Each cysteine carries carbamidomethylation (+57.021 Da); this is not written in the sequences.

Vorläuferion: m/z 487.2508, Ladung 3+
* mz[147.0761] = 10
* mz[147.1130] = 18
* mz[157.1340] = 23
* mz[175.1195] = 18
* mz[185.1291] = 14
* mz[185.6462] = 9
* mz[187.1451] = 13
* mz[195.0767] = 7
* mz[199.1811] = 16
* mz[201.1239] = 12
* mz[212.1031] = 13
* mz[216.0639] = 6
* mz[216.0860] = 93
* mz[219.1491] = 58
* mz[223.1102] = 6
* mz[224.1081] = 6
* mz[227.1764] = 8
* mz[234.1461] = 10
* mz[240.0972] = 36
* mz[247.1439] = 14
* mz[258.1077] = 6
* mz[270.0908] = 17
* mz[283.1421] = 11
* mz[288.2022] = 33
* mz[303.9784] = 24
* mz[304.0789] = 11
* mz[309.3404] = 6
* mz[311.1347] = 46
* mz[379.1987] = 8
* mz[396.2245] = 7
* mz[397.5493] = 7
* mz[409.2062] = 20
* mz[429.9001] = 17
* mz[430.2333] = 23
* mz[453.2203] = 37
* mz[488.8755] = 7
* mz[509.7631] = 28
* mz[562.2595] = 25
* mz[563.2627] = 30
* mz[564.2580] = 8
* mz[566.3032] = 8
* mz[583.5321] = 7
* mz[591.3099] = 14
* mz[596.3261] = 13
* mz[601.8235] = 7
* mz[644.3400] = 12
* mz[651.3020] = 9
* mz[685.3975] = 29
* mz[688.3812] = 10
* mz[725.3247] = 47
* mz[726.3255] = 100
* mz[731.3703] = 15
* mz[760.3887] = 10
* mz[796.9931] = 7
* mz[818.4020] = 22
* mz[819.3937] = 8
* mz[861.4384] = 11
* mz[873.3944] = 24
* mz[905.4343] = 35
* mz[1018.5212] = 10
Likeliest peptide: EQAILSSSSHSVSK (confidence 99%)
Formula: C60H102N18O24
Theoretical neutral mass: 1458.7314 Da
Backbone bonds with an ion: 9 of 13
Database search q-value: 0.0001
Organism: Danio rerio
What each peak is: 147.1130: y1, 234.1461: y2, 644.3400: y6, 731.3703: y7, 818.4020: y8, 905.4343: y9, 453.2203: y9^2, 1018.5212: y10, 509.7631: y10^2, 566.3032: y11^2, 601.8235: y12^2, 258.1077: b2, 240.0972: b2-H2O, 311.1347: b3-H2O

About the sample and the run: Sample organism: Danio rerio. Recorded for this sample: material: photoreceptor outer segments (retina); genotype: bbs1 knockout; time: adult, 5 months; extract: sucrose gradient enriched outer segments. Digestion enzyme: trypsin. Setup: Q Exactive HF, HCD.